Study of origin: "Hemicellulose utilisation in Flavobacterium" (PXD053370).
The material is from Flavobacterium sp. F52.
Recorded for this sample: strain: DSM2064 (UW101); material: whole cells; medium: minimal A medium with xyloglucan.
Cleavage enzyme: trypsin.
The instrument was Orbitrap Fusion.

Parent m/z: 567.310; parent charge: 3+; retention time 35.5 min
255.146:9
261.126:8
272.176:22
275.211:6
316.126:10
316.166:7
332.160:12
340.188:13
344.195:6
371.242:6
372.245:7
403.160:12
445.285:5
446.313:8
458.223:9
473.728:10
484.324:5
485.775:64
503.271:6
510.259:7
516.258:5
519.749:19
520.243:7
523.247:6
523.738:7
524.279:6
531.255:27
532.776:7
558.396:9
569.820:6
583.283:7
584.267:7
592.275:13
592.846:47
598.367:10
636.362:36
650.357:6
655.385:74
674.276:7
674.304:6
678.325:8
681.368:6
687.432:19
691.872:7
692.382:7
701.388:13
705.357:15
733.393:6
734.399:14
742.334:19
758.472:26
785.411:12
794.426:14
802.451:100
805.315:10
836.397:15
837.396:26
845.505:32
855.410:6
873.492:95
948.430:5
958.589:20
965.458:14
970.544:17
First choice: IWESPELSAELGLKK, leaning or IWESPELSAEIGLKK, doubtful
These differ only by I and L, which have the same mass.
Observed mass: 1698.908 Da
Annotation (best match): {"a2": 272.176, "y2": 275.211, "internal PEL": 340.188, "internal WES": 403.160, "y5": 558.396, "y11++": 592.846, "y12++": 636.362, "y6": 687.432, "y13-H2O++": 691.872, "b6": 742.334, "y7": 758.472, "y14-NH3++": 785.411, "y8": 845.505, "b7": 855.410, "y9": 958.589}
Likely also present: YPAFGNLVPR [z=2] - b3 332.160, y4 484.324, y5 598.367, y6 655.385, y7 802.451, y8 873.492, y9 970.544